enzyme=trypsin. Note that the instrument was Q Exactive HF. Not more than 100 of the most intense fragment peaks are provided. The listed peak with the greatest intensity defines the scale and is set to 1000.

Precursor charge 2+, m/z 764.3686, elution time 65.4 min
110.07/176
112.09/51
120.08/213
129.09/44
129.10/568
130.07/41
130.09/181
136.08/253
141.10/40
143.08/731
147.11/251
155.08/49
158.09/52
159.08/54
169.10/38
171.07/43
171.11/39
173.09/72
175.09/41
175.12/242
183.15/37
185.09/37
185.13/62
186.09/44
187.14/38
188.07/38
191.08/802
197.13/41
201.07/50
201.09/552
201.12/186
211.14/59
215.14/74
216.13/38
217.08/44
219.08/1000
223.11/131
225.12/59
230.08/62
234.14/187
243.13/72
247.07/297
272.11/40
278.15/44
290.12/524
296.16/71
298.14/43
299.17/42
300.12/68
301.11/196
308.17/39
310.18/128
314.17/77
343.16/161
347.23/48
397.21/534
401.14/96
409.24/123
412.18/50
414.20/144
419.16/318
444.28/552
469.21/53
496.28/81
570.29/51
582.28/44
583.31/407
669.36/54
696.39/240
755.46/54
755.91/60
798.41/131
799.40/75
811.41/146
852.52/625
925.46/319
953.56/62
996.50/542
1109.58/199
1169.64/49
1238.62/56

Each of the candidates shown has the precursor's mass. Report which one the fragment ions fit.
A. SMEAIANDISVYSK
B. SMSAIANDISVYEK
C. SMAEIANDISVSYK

Choice C (SMAEIANDISVSYK).

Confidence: very strong, 99%
Peak identities:
129.10 → y1-H2O
130.09 → y1-NH3
136.08 → immonium Y
147.11 → y1
158.09 → int AN-CO
173.09 → int AE-CO
185.13 → int IA
186.09 → int AN
191.08 → a2
201.07 → b2-H2O
201.09 → int AE
201.12 → int IS
215.14 → int EI-CO
219.08 → b2
225.12 → int EI-H2O
230.08 → int ND
243.13 → int EI
272.11 → b3-H2O
290.12 → b3
296.16 → int AEI-H2O
299.17 → int IAN
301.11 → int AND
310.18 → y2
314.17 → int AEI
343.16 → int NDI
397.21 → y3
401.14 → b4-H2O
414.20 → int IAND
419.16 → b4
496.28 → y4
583.31 → y5
696.39 → y6
811.41 → y7
925.46 → y8
996.50 → y9
1109.58 → y10
1238.62 → y11